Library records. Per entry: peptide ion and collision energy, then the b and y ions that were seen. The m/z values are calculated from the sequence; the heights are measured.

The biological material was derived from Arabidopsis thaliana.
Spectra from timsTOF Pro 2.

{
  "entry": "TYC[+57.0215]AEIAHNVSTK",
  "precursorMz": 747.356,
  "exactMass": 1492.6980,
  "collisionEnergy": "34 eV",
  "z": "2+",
  "mz": [335.193, 425.149, 434.261, 496.186, 548.304, 625.229, 685.363, 738.313, 756.400, 809.350, 869.484, 946.409, 998.527, 1069.564, 1159.520, 1229.594, 1246.552, 1347.600],
  "int": [0.45, 0.66, 0.80, 0.87, 0.39, 0.60, 0.25, 0.54, 0.63, 0.40, 0.41, 0.64, 0.51, 0.25, 0.23, 0.44, 1.00, 0.19],
  "annotation": ["y3", "b3", "y4", "b4", "y5", "b5", "y6", "b6", "y7", "b7", "y8", "b8", "y9", "y10", "b10", "y11", "b11", "b12"]
}

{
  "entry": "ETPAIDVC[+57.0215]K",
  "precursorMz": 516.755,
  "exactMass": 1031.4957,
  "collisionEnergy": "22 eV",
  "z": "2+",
  "mz": [406.212, 521.239, 634.323, 705.360, 802.413, 903.460],
  "int": [1.00, 0.85, 0.56, 0.67, 0.57, 0.75],
  "annotation": ["y3", "y4", "y5", "y6", "y7", "y8"]
}

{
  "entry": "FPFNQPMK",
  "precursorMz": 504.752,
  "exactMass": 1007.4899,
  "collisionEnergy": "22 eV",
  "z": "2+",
  "mz": [375.206, 503.265, 617.308, 764.376, 861.429],
  "int": [0.41, 0.59, 0.24, 0.33, 1.00],
  "annotation": ["y3", "y4", "y5", "y6", "y7"]
}

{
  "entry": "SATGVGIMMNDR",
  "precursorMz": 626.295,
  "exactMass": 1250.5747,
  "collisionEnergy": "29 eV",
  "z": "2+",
  "mz": [473.235, 535.229, 666.270, 779.354, 836.375, 935.444, 992.465, 1093.513],
  "int": [0.68, 0.73, 0.73, 0.68, 1.00, 0.22, 0.49, 0.43],
  "annotation": ["b6", "y4", "y5", "y6", "y7", "y8", "y9", "y10"]
}

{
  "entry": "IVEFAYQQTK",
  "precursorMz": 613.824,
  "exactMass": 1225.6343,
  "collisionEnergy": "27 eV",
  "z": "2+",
  "mz": [213.160, 376.219, 489.271, 504.278, 667.341, 738.378, 851.430, 885.446, 979.488, 1014.489, 1113.557],
  "int": [0.58, 0.53, 0.37, 0.33, 0.83, 0.45, 0.37, 0.34, 0.22, 1.00, 0.09],
  "annotation": ["b2", "y3", "b4", "y4", "y5", "y6", "b7", "y7", "b8", "y8", "y9"]
}

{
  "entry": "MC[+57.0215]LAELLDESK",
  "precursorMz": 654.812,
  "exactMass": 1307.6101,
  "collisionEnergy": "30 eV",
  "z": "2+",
  "mz": [476.200, 704.383, 833.425, 904.462, 1017.546],
  "int": [0.28, 0.49, 0.21, 1.00, 0.25],
  "annotation": ["b4", "y6", "y7", "y8", "y9"]
}

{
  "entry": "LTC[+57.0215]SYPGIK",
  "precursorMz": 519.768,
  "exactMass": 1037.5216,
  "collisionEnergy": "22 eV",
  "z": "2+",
  "mz": [317.218, 414.271, 577.334, 625.265, 664.366, 824.397, 925.445],
  "int": [1.00, 0.72, 0.84, 0.76, 0.93, 0.72, 0.92],
  "annotation": ["y3", "y4", "y5", "b5", "y6", "y7", "y8"]
}

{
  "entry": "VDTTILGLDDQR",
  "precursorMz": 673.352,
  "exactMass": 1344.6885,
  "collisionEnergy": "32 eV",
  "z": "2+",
  "mz": [417.198, 533.231, 643.366, 703.337, 816.421, 929.505, 1131.600],
  "int": [0.88, 0.77, 0.65, 0.59, 1.00, 0.97, 0.41],
  "annotation": ["b4", "y4", "b6", "y6", "y7", "y8", "y10"]
}

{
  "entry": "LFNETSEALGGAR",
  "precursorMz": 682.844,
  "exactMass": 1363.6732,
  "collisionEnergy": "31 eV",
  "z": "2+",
  "mz": [261.160, 360.199, 375.203, 504.245, 544.320, 605.293, 673.363, 760.395, 861.442, 990.485, 1104.528, 1251.596],
  "int": [0.63, 0.70, 1.00, 0.57, 0.71, 0.70, 0.46, 0.35, 0.66, 0.51, 0.74, 0.23],
  "annotation": ["b2", "y4", "b3", "b4", "y6", "b5", "y7", "y8", "y9", "y10", "y11", "y12"]
}

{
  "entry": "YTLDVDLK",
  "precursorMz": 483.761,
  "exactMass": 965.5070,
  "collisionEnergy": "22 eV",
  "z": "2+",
  "mz": [474.292, 589.319, 702.403, 707.325, 803.451],
  "int": [1.00, 0.38, 0.83, 0.42, 0.86],
  "annotation": ["y4", "y5", "y6", "b6", "y7"]
}